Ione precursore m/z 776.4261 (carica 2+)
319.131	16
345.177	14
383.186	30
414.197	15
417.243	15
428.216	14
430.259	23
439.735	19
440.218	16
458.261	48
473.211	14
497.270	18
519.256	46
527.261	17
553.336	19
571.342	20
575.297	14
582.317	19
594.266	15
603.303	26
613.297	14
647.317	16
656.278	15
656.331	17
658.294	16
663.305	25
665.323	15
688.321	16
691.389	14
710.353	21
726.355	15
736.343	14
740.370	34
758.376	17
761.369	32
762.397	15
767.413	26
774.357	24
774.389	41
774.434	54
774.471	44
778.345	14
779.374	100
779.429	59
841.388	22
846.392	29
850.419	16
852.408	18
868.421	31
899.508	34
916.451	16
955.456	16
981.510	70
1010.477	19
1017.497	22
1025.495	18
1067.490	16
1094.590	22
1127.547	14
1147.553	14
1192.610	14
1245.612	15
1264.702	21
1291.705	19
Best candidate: SSLGLILQHGEGVNK
Confidence in the match: 99%
Formula: C67H114N20O22
Calculated monoisotopic mass: 1550.8417 Da
Precursor error: -2.6 ppm
Explained intensity: 26%
Bonds covered: 10 of 14
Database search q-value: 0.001
Peptide ends: one end was not made by the enzyme
Stretches of unproven order: S1-L3, G10-E11, N14-K15
Fragment ions: b4 (345.177), y4 (417.243), b5 (458.261), b6-H2O (553.336), b6 (571.342), y6 (603.303), y7 (740.370), prec-H2O++ (767.413), y8-H2O (850.419), y8 (868.421), y9 (981.510), y10 (1094.590), b12 (1192.610), y12 (1264.702), b13 (1291.705)

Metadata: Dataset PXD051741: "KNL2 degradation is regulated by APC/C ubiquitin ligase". The sample was prepared from Arabidopsis thaliana. Digestion enzyme: trypsin. These spectra were measured on maXis.